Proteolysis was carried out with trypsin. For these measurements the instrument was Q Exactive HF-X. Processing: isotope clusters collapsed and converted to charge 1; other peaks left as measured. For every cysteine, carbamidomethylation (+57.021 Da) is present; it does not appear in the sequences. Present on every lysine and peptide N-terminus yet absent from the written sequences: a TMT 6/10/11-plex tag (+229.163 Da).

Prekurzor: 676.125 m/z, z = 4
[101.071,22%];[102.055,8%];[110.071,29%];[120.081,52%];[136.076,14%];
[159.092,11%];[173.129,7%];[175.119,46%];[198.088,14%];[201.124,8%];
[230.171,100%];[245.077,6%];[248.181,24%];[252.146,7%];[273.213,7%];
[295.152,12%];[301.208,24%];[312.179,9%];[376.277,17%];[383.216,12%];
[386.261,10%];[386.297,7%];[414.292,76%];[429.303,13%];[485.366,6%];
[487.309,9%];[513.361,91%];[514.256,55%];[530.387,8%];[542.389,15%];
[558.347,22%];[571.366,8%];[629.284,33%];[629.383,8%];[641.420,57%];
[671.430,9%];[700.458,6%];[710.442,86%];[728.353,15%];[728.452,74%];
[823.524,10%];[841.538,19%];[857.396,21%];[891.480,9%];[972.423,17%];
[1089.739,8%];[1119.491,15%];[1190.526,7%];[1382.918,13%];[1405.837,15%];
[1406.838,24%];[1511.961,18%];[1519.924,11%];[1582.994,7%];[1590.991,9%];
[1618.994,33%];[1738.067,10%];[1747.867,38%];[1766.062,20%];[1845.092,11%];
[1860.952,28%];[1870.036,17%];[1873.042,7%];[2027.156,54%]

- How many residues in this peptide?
  It has 20 residues.

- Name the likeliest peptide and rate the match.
  ALVQSLLAKEAFDEVDMAHR
Confidence: very strong, 99%

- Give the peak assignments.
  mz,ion
175.119,y_1
312.179,y_2
383.216,y_3
514.256,y_4
629.284,y_5
728.353,y_6
857.396,y_7
972.423,y_8
1119.491,y_9
1190.526,y_10
1747.867,y_13
1860.952,y_14
301.208,b_1
414.292,b_2
513.361,b_3
641.420,b_4
728.452,b_5
841.538,b_6
1382.918,b_9
1511.961,b_10
1582.994,b_11
1845.092,b_13
295.152,y_2-NH3
710.442,b_5-H2O
823.524,b_6-H2O
273.213,a_1
386.297,a_2
485.366,a_3
700.458,a_5
173.129,int(SL-CO)
201.124,int(SL)
245.077,int(DE)
429.303,int(AK)
487.309,int(KE)
542.389,int(LAK)
558.347,int(AKE)
629.383,int(AKEA)
671.430,int(LAKE)
101.071,immonium Q
102.055,immonium E
110.071,immonium H
120.081,immonium F
230.171,whole tag